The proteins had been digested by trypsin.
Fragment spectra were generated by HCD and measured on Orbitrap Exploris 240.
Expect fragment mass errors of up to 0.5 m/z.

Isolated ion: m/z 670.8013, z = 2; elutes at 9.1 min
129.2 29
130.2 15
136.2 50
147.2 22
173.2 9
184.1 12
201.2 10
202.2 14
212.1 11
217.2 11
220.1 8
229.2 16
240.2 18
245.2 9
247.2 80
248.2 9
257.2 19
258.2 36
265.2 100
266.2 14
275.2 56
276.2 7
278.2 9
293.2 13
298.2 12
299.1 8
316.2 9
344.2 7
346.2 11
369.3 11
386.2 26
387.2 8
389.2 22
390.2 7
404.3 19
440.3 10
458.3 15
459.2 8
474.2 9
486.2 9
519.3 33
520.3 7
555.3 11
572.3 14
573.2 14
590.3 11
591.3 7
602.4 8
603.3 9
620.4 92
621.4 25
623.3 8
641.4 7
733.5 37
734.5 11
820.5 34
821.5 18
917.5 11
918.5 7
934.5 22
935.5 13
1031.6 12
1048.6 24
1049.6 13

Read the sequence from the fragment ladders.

The uncharged mass of the precursor at m/z 670.8013 (2+) is 1339.588 Da.

The y ions, taken from the C-terminus, build up from water plus a proton (19.018):
y1 147.2: +128.2 = K/Q
y2 275.2: +128.0 = K/Q
y3 404.3: +129.1 = E
y4 519.3: +115.0 = D
y5 620.4: +101.1 = T
y6 733.5: +113.1 = L/I
y7 820.5: +87.0 = S
y8 934.5: +114.0 = N
y9 1048.6: +114.1 = N
The last y ion falls 292.0 short of MH+, which corresponds to a gap, perhaps E + Y

What the steps support is <292.0>NNSLTDE(K/Q)(K/Q); they leave the rest open. L stands for leucine or isoleucine, which have the same mass.

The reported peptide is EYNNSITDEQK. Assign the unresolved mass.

The gap of 292.0 is EY, calculated 292.106.
Peptide mass: 1339.589 Da (calculated).

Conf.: confident
Fragment assignments: 129.2 [y1-H2O], 136.2 [Imm-Y], 147.2 [y1], 257.2 [y2-H2O], 258.2 [y2-NH3], 265.2 [a2], 275.2 [y2], 293.2 [b2], 389.2 [b3-H2O], 404.3 [y3], 519.3 [y4], 520.3 [y4+i], 590.3 [b5-H2O], 602.4 [y5-H2O], 603.3 [y5-NH3], 620.4 [y5], 621.4 [y5+i], 733.5 [y6], 734.5 [y6+i], 820.5 [y7], 821.5 [y7+i], 917.5 [y8-NH3], 918.5 [y8-NH3+i], 934.5 [y8], 935.5 [y8+i], 1048.6 [y9], 1049.6 [y9+i]